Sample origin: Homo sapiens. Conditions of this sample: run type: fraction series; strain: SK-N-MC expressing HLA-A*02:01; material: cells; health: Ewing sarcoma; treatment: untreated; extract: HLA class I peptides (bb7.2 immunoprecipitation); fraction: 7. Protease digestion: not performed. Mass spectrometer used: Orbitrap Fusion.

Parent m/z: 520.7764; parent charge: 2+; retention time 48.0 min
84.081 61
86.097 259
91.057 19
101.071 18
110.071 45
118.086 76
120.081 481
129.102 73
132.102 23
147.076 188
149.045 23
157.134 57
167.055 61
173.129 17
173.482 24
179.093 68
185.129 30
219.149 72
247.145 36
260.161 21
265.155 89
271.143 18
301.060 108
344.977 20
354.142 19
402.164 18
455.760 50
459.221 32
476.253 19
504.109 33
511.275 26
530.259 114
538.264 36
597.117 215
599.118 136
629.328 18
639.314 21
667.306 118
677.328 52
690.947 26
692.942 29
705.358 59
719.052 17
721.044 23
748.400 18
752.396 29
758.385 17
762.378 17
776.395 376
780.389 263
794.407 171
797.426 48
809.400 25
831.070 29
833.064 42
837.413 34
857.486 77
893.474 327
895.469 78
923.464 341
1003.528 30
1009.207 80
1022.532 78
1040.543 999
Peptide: FVKSGGEAFV, probability 0.60; or FLNSKDAFV, probability 0.40
Different peptides fit this precursor.
Precursor neutral mass: 1039.538 Da
Annotation, assuming the first: 84.08: immonium K-NH3 | 118.09: y1 | 120.08: immonium F | 219.15: a2 | 247.15: b2 | 265.16: y2 | 705.36: b7 | 748.40: a8 | 758.39: b8-H2O | 776.40: b8 | 794.41: y8 | 893.47: y9 | 895.47: a9 | 923.46: b9 | 1040.54: precursor